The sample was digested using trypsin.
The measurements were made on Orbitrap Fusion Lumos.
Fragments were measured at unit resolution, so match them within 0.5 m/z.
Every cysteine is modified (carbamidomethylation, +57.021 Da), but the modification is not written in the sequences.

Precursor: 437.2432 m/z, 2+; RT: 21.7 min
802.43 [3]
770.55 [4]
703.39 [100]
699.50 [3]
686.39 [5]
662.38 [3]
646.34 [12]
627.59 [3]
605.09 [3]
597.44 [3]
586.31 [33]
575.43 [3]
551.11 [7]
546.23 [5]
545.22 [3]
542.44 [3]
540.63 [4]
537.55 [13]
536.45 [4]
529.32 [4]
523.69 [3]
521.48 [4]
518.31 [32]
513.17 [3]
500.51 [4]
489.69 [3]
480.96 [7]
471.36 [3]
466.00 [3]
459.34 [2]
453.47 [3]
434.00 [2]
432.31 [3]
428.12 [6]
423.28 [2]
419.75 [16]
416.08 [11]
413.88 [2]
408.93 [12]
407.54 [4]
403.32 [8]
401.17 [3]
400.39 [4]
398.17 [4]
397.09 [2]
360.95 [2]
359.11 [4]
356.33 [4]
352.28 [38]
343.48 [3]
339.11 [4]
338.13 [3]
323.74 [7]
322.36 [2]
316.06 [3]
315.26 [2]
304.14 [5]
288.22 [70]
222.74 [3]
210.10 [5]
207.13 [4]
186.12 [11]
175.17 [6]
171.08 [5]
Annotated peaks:
* 175.17 = y1
* 288.22 = y2
* 403.32 = y3
* 518.31 = y4
* 646.34 = y5
* 703.39 = y6
* 352.28 = y6++
* 408.93 = y7++
* 171.08 = b2
* 356.33 = b4
* 471.36 = b5
* 586.31 = b6
* 686.39 = y6-NH3
* 210.10 = b3-H2O
Peptide: GIGKDDIR - 50%; else GLGKDDIR - 50%
Leucine and isoleucine cannot be told apart here.
Measured neutral mass: 872.472 Da